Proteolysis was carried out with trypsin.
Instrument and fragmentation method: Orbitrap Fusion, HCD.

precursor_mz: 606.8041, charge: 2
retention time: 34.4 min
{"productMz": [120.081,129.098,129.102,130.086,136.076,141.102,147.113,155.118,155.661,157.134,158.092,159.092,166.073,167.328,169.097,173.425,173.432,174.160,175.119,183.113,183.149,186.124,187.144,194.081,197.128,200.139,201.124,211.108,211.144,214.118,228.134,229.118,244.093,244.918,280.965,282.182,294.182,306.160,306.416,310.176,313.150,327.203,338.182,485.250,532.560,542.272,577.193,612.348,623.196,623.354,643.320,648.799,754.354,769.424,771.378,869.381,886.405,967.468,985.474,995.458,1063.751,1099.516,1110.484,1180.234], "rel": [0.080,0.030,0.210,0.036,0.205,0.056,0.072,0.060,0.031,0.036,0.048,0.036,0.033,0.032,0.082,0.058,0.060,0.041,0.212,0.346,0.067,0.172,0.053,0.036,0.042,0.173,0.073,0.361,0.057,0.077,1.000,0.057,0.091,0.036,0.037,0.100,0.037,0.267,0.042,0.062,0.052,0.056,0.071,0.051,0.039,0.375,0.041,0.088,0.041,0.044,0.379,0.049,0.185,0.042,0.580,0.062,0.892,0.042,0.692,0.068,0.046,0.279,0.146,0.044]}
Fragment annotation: y1 = 175.119, y2 = 338.182, y3 = 485.250, y4 = 542.272, y5 = 643.320, y6 = 771.378, y7 = 886.405, y8 = 985.474, y9 = 1099.516, b2 = 228.134, b3 = 327.203, y1-NH3 = 158.092, y6-NH3 = 754.354, y7-NH3 = 869.381, y8-H2O = 967.468, b2-NH3 = 211.108, b3-NH3 = 310.176, a2 = 200.139, internal-NV-CO = 186.124, internal-NV = 214.118, internal-DQ = 244.093, imm(F) = 120.081, imm(Y) = 136.076
Matches:
1. LNVDQTGFYR (confidence 99%)
Modified residues: none | Calculated monoisotopic mass: 1211.5935 Da | Precursor mass error: +0.1 ppm | Intensity explained: 69% | Bond coverage: 9 of 9 | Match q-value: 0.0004 | Residues the ladder does not order: none